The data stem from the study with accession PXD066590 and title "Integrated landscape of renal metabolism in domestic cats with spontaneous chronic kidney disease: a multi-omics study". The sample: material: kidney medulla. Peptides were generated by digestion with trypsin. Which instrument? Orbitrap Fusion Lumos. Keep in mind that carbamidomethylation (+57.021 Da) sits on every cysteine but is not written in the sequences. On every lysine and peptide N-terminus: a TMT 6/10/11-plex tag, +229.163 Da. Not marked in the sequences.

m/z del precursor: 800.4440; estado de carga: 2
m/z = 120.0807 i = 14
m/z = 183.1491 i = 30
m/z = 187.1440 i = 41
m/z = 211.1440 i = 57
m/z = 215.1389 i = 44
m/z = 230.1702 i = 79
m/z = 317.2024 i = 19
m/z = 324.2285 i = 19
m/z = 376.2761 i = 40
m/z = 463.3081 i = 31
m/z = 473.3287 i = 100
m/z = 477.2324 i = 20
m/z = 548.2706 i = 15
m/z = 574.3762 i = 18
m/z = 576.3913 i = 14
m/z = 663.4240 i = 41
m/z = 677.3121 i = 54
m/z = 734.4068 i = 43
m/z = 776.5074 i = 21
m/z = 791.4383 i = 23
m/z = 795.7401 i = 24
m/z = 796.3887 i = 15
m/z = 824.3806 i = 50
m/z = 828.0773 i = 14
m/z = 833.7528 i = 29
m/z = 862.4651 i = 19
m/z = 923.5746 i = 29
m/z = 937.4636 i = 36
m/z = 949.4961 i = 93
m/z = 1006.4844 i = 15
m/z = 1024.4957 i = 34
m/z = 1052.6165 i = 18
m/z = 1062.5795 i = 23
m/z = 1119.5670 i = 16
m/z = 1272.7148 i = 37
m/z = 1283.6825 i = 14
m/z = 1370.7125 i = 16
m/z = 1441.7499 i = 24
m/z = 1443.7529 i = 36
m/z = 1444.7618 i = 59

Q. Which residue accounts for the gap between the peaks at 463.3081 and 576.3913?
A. For a gap of 113.0832, the match is leucine or isoleucine (L/I), with residue mass 113.0841.

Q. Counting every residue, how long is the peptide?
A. Residues: 10.

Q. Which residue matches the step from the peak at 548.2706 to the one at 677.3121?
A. Observed 129.0415, residue mass 129.0426, matched to glutamate (E).

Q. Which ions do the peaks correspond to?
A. immonium F (120.0807) | whole tag (230.1702) | b1 (317.2024) | y1 (376.2761) | y2 (463.3081) | b2 (477.2324) | b3 (548.2706) | y3 (576.3913) | y4 (663.4240) | b4 (677.3121) | y5 (776.5074) | precursor-H2O++ (791.4383) | a5 (796.3887) | b5 (824.3806) | y6 (923.5746) | b6 (937.4636) | b7-H2O (1006.4844) | b7 (1024.4957) | y7 (1052.6165) | b8-H2O (1119.5670) | y9 (1283.6825)

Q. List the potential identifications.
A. SCAEFLSLSK
Match confidence: 99%
Lower-ranked matches: none found

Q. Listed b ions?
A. b1, b2, b3, b4, b5, b6 and b7.